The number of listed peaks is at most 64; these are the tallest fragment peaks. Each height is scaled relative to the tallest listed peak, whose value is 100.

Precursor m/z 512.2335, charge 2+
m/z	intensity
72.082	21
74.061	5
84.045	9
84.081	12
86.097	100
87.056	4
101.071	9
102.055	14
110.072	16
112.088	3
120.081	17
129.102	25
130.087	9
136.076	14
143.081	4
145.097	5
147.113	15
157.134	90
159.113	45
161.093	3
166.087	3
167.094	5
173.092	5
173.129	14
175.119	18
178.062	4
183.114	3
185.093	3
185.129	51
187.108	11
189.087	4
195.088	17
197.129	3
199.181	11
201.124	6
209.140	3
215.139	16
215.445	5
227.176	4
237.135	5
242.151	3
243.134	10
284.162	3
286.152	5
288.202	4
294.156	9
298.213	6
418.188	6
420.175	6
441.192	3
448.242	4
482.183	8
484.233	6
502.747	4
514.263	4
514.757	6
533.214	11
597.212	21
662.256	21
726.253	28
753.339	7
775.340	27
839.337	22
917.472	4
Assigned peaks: immonium E-H2O 84.045, immonium L/I 86.097, immonium E 102.055, immonium R-NH3 112.088, a2 157.134, y1 175.119, b2 185.129, internal LL-CO 199.181, internal LE-CO 215.139, internal LL 227.176, internal LE 243.134, b3 298.213, y3-CH4SO 418.188, y6^2+ 420.175, y3 482.183, y4-CH4SO 533.214, y4 597.212, y5-CH4SO 662.256, y5 726.253, y6-CH4SO 775.340, y6 839.337
Interpretation: ALLEDC(cam)M(ox)R (confident)
Modifications: carbamidomethylation on C6 and oxidation on M7; Theoretical neutral mass: 1022.4525 Da; Error: -0.1 ppm; Explained intensity: 57%; Bonds covered: 5 of 7; Source protein: Proteasome subunit beta (Psb4, D8LRR1); Taxon: Ectocarpus siliculosus; Precursor neutral mass: 1022.452 Da; Order not fixed by the main ion series: A1-L2, C6-M7

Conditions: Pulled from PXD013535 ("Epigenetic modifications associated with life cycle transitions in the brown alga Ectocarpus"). In terms of species, the sample is from Ectocarpus siliculosus. The sample: strain: Ec32; material: histones from isolated nuclei; extract: acid-extracted histones, SDS-PAGE gel band, protease digest. Enzyme used for proteolysis: trypsin. Tandem mass spectra were obtained on Q Exactive HF-X by means of HCD fragmentation.